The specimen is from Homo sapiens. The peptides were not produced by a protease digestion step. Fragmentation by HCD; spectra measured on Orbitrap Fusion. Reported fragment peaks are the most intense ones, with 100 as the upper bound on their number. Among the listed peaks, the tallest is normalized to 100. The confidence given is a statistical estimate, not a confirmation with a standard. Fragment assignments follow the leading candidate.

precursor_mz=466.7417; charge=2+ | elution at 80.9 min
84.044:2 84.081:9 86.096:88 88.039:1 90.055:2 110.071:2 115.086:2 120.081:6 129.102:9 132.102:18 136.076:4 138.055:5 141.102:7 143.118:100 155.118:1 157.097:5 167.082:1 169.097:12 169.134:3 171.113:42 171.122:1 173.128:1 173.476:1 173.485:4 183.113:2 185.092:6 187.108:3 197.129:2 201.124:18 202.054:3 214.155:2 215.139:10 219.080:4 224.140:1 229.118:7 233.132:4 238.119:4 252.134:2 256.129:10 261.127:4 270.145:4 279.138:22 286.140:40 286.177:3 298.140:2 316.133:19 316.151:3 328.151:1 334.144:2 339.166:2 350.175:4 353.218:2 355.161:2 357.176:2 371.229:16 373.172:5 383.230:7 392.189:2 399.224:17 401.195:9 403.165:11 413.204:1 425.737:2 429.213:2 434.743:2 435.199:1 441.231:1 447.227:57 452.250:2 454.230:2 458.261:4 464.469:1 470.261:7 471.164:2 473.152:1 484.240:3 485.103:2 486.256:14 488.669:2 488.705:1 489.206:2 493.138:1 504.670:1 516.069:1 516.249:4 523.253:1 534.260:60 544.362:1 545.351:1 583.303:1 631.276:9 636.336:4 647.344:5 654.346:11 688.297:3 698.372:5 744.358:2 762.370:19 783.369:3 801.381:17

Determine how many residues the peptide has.
9 residues long.

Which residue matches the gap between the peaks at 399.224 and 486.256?
gap=87.032; residue=serine (S); residue mass=87.032

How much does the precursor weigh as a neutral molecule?
Result 931.469 Da; calc: (m/z − 1.00728) × 2.

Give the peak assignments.
imm L/I	86.096
imm D	88.039
y1	132.102
internal-PA-CO	141.102
a2	143.118
internal-SP-CO	157.097
internal-SP-H2O	167.082
internal-PA	169.097
b2	171.113
internal-IS-CO	173.128
internal-IS-H2O	183.113
internal-SP	185.092
internal-IS	201.124
y2-CH4SO	215.139
internal-AM(ox)	219.080
internal-LD	229.118
internal-SPA-H2O	238.119
internal-SPA	256.129
y2-H2O	261.127
y2	279.138
b3	286.140
y3-CH4SO	286.177
internal-DIS-H2O	298.140
internal-PAM(ox)	316.133
internal-DIS	316.151
y3	350.175
a4	371.229
y4-CH4SO	383.230
b4	399.224
internal-SPAM(ox)	403.165
internal-DISP	413.204
parent-CH4SO^2+	434.743
y4	447.227
a5	458.261
y5-CH4SO	470.261
b5	486.256
y5-H2O	516.249
y5	534.260
b6	583.303
b7-H2O	636.336
y6	647.344
b7	654.346
y7-CH4SO	698.372
y7-H2O	744.358
y7	762.370
b8-H2O	783.369
b8	801.381

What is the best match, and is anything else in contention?
1) GLDISPAM(ox)L (prob. 99%)

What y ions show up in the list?
y1, y2, y3, y4, y5, y6 and y7.

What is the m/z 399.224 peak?
The ion b4 accounts for m/z 399.224: the first 4 residues (GLDI), charge 1+.